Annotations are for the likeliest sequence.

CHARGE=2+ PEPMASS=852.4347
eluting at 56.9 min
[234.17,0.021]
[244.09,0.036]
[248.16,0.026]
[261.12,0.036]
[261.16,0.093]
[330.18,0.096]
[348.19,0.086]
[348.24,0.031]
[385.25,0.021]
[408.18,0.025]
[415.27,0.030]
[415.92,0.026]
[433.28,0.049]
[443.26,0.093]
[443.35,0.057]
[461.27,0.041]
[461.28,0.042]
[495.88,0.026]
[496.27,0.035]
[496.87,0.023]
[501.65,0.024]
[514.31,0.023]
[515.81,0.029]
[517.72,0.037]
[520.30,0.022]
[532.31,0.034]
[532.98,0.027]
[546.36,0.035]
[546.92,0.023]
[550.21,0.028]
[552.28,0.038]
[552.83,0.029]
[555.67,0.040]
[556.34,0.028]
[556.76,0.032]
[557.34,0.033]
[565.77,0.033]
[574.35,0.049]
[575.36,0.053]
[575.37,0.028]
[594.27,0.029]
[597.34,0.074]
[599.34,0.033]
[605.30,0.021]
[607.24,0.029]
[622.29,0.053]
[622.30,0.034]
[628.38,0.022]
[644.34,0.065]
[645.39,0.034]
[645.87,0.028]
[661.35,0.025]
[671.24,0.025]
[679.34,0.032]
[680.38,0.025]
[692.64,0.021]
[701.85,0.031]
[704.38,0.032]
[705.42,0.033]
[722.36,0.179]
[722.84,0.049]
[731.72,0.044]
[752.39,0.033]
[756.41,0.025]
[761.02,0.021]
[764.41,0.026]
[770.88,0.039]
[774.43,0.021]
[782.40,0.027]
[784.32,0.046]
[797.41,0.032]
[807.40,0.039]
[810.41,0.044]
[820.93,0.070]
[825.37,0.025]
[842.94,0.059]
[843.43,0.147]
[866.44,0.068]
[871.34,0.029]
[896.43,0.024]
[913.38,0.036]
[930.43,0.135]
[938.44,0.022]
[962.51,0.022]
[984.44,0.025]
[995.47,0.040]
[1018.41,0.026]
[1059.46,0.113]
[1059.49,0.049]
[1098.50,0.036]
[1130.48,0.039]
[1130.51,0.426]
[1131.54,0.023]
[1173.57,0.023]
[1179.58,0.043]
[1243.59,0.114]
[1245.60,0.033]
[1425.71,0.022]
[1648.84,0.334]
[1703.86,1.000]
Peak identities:
261.16  b2+
330.18  b3-H2O+
348.19  b3+
433.28  a4+
443.26  b4-H2O+
461.28  b4+
556.34  b5-H2O+
556.76  y10-H2O++
565.77  y10++
574.35  b5+
597.34  y5+
622.30  y11++
645.39  b6+
680.38  y6-CH4SO+
722.36  y13++
722.84  b13++
774.43  b7+
843.43  prec-H2O++
866.44  y8-CH4SO+
930.43  y8+
995.47  y9-CH4SO+
1059.49  y9+
1130.51  y10+
1243.59  y11+
1425.71  y13-H2O+
1703.86  prec+
Ranking: {"IFSIIAEGEM[+15.9949]HEAIK": "near certain"}
Elemental formula: C76H122N18O24S; Mass error: -3.0 ppm; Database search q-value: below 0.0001; Source protein: Importin 5 (IPO5, A0ABI0P597); Position in protein: 1038-1052; Organism: Bos taurus; Residues the ladder does not order: I1-F2, G8-M10, H11-A13, I14-K15

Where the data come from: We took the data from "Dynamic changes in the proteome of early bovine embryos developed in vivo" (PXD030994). Sample: Bos taurus. Conditions of this sample: strain: Holstein (donor dams); material: pooled embryos; setting: developed in vivo; time: blastocyst. Cleavage enzyme: trypsin. What were the spectra measured on? timsTOF Pro.